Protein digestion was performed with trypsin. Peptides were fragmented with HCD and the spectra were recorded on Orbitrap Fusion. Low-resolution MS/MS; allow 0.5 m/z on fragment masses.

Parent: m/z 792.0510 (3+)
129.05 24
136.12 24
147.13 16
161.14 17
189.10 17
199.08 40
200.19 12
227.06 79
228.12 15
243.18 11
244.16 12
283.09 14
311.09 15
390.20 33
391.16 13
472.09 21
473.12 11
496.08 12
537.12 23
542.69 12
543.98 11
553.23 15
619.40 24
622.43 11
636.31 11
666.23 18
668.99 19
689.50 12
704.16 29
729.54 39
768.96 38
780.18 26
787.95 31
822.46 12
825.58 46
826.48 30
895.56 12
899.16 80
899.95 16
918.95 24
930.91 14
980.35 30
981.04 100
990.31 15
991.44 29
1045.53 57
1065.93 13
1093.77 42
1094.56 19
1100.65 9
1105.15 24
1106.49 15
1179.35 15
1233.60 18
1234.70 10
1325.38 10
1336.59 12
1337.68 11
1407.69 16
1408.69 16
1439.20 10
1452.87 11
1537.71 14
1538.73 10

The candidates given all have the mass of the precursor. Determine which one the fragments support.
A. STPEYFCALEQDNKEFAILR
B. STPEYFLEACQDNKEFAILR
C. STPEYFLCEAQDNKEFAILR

Option: B; peptide: STPEYFLEACQDNKEFAILR. Matched ions (b and y): 13 for A, 18 for B and 14 for C.

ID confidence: almost certain
Assignments:
- imm(Y), 136.12
- b2, 189.10
- y4, 472.09
- y9++, 553.23
- y5, 619.40
- y11++, 668.99
- y12++, 704.16
- y18+++, 729.54
- y13++, 768.96
- y14++, 825.58
- y15++, 899.16
- y16++, 980.35
- y8, 990.31
- y18++, 1093.77
- b19++, 1100.65
- y10, 1233.60
- y10 isotope, 1234.70
- y11, 1336.59
- y11 isotope, 1337.68
- y12, 1407.69
- y12 isotope, 1408.69